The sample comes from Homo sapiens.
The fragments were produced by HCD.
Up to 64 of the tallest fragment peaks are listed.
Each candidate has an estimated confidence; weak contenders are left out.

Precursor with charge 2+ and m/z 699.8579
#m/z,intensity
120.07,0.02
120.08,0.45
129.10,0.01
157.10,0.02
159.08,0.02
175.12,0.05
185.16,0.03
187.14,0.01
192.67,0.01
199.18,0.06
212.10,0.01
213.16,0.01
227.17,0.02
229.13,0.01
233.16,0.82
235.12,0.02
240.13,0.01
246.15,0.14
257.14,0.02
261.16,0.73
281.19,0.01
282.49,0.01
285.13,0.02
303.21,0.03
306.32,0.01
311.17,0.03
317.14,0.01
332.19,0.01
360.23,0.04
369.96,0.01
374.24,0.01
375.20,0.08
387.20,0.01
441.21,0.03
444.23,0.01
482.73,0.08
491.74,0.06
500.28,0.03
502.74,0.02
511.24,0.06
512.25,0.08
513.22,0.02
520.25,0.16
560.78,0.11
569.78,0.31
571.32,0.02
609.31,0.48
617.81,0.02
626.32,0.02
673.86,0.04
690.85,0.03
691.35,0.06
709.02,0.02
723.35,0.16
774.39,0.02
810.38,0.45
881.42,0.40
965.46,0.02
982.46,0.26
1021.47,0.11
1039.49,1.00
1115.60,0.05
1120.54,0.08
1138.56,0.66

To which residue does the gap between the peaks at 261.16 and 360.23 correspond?
Observed difference: 99.07. Matching residue: valine (V). Residue mass: 99.07.

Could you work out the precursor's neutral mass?
By the relation M = (m/z − 1.00728) × 2, M is 1397.701 Da.

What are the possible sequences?
FLVGTASNPHEAR 0.99

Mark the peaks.
1039.49,y10
233.16,a2
261.16,b2
1138.56,y11
609.31,y5
810.38,y7
120.08,immonium F
881.42,y8
569.78,y11 2+
982.46,y9
520.25,y10 2+
723.35,y6
246.15,y2
560.78,y11-H2O 2+
1120.54,y11-H2O
375.20,y3
482.73,y9-H2O 2+
491.74,y9 2+
691.35,precursor-NH3 2+
511.24,y10-H2O 2+
175.12,y1
360.23,b3
500.28,b5-H2O
441.21,y8 2+
185.16,internal LV-CO
690.85,precursor-H2O 2+
626.32,y12 2+
571.32,b6-H2O
235.12,internal PH
617.81,y12-NH3 2+
157.10,internal VG
159.08,internal GT
213.16,internal LV
317.14,internal GTAS
129.10,internal VG-CO
212.10,internal NP
229.13,y2-NH3

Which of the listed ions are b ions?
b2 and b3.

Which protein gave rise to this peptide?
N-acetyllactosaminide beta-1,3-N-acetylglucosaminyltransferase 3 (B3GNT3, Q9Y2A9), residues 145 to 157.

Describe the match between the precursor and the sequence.
The error is -2.8 ppm, given a calculated m/z of 699.8599.

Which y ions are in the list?
y1, y2, y3, y5, y6, y7, y8, y9, y10, y11 and y12.